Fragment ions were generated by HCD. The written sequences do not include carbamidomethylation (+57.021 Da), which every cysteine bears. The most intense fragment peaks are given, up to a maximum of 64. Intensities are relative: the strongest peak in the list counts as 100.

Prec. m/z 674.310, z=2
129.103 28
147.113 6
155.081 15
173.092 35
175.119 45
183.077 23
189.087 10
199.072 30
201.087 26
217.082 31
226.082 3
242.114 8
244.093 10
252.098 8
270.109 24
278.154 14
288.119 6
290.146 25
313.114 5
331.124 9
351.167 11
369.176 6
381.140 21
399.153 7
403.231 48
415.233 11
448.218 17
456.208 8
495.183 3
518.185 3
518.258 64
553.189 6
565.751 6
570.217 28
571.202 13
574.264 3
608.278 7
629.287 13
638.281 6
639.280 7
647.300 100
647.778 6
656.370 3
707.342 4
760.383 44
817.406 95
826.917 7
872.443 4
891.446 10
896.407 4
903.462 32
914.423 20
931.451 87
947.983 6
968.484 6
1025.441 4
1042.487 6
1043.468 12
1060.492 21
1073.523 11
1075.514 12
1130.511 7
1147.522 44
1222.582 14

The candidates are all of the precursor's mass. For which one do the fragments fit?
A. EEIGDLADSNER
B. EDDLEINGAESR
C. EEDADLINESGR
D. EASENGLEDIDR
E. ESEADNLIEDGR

Answer: D

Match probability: 99%
Ion assignments: 173.092 [a2] | 175.119 [y1] | 183.077 [b2-H2O] | 189.087 [internal SE-CO] | 199.072 [internal SE-H2O] | 201.087 [b2] | 217.082 [internal SE] | 226.082 [internal EN-H2O] | 244.093 [internal EN] | 270.109 [b3-H2O] | 288.119 [b3] | 290.146 [y2] | 313.114 [internal SEN-H2O] | 331.124 [internal SEN] | 399.153 [b4-H2O] | 403.231 [y3] | 518.258 [y4] | 565.751 [y10-NH3(2+)] | 570.217 [b6-H2O] | 571.202 [b6-NH3] | 574.264 [y10(2+)] | 629.287 [y5-H2O] | 647.300 [y5] | 760.383 [y6] | 817.406 [y7] | 914.423 [y8-NH3] | 931.451 [y8] | 1042.487 [y9-H2O] | 1043.468 [y9-NH3] | 1060.492 [y9] | 1147.522 [y10]